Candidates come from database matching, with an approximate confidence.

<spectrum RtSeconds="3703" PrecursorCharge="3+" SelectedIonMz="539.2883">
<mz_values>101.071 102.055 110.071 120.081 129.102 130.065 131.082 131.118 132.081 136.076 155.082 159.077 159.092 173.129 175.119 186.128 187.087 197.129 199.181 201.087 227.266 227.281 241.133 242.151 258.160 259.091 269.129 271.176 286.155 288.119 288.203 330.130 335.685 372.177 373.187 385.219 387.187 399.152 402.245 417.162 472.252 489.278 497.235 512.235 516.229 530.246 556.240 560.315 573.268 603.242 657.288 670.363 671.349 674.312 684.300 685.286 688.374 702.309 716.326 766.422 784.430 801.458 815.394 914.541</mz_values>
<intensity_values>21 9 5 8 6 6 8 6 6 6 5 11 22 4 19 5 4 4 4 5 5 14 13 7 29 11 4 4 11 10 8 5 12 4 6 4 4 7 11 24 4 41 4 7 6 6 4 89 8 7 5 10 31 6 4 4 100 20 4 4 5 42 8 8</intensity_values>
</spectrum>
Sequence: WVSAEEILQASNLR (prob. 99%)
Monoisotopic mass: 1614.8366 Da
Backbone bonds with an ion: 11 of 13
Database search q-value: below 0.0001
Order not shown by the fragments: W1-V2, A4-E5
Fragment annotation: 101.071 [imm. Q], 102.055 [imm. E], 131.082 [int. SA-CO], 159.077 [int. SA], 159.092 [imm. W], 175.119 [y1+], 201.087 [int. AE], 242.151 [int. LQ], 258.160 [a2+], 259.091 [int. EE], 271.176 [y2-NH3+], 286.155 [b2+], 288.119 [int. SAE], 288.203 [y2+], 330.130 [int. AEE], 335.685 [y6-H2O++], 372.177 [int. EEI], 373.187 [b3+], 385.219 [y3-NH3+], 387.187 [int. VSAE], 402.245 [y3+], 417.162 [int. SAEE], 472.252 [y4-NH3+], 489.278 [y4+], 560.315 [y5+], 573.268 [b5+], 670.363 [y6-H2O+], 671.349 [y6-NH3+], 674.312 [a6+], 684.300 [b6-H2O+], 688.374 [y6+], 702.309 [b6+], 784.430 [y7-NH3+], 801.458 [y7+], 815.394 [b7+], 914.541 [y8+]

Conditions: Proteolysis: trypsin. Fragmentation technique: HCD.